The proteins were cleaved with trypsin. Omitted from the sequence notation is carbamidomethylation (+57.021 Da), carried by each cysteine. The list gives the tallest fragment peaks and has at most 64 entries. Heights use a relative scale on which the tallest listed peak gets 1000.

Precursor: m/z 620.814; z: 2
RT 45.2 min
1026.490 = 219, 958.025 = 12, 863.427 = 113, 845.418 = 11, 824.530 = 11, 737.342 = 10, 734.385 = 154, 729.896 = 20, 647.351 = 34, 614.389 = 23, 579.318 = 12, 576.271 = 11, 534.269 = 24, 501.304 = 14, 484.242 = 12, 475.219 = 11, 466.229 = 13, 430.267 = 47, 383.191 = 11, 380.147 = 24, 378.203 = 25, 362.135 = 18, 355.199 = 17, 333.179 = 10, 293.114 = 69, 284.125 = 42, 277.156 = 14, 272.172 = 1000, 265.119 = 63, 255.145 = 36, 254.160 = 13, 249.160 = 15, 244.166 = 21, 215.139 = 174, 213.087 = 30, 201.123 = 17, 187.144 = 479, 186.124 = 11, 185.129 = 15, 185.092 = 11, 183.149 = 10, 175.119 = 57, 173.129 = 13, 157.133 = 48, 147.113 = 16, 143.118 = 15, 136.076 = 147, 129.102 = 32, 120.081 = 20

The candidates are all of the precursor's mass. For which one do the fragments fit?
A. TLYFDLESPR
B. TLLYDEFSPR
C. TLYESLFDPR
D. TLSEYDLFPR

C = TLYESLFDPR.

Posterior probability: 0.99
Annotation: y1 175.119, y2 272.172, y4 534.269, y5 647.351, y6 734.385, y7 863.427, y8 1026.490, b2 215.139, b3 378.203, y2-18 254.160, y2-17 255.145, y7-18 845.418, b5-18 576.271, a2 187.144, internal SL-28 173.129, internal DP-28 185.092, internal SL 201.123, internal DP 213.087, internal LY-28 249.160, internal YE-28 265.119, internal LY 277.156, internal YE 293.114, internal YES-18 362.135, internal YES 380.147, immonium F 120.081, immonium Y 136.076